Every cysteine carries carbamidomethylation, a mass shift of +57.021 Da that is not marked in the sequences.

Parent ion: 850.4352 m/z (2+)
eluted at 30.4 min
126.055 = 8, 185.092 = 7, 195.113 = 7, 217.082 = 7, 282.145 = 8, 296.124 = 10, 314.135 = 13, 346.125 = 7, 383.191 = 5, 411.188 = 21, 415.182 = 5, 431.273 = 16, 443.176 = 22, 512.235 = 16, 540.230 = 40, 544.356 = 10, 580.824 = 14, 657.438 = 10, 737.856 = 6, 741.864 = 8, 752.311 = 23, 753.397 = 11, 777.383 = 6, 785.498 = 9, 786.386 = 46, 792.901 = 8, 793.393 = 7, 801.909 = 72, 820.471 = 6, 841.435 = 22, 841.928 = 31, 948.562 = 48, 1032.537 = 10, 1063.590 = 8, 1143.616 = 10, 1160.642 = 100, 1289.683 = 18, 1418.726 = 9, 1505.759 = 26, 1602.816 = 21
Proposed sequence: PPSEEPDYQLLGRAK (99%)
Modifications: none
Molecular formula: C75H118N20O25
Theoretical neutral mass: 1698.8577 Da
Precursor mass error: -1.1 ppm
Order not shown by the fragments: G12-R13
Fragment matches: {"431.273": "y4+", "544.356": "y5+", "657.438": "y6+", "785.498": "y7+", "948.562": "y8+", "1063.590": "y9+", "1160.642": "y10+", "580.824": "y10++", "1289.683": "y11+", "1418.726": "y12+", "1505.759": "y13+", "1602.816": "y14+", "801.909": "y14++", "195.113": "b2+", "282.145": "b3+", "411.188": "b4+", "540.230": "b5+", "752.311": "b7+", "741.864": "b13++", "777.383": "b14++", "1143.616": "y10-NH3+", "792.901": "y14-H2O++", "793.393": "y14-NH3++", "383.191": "a4+", "512.235": "a5+", "841.435": "p-H2O++", "841.928": "p-NH3++", "185.092": "internal PS", "217.082": "internal SE", "296.124": "internal PSE-H2O", "314.135": "internal PSE", "346.125": "internal SEE", "443.176": "internal PSEE"}

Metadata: Experimental condition: run type: standard. Fragmentation mode: HCD. Sample: chemically synthesised peptides.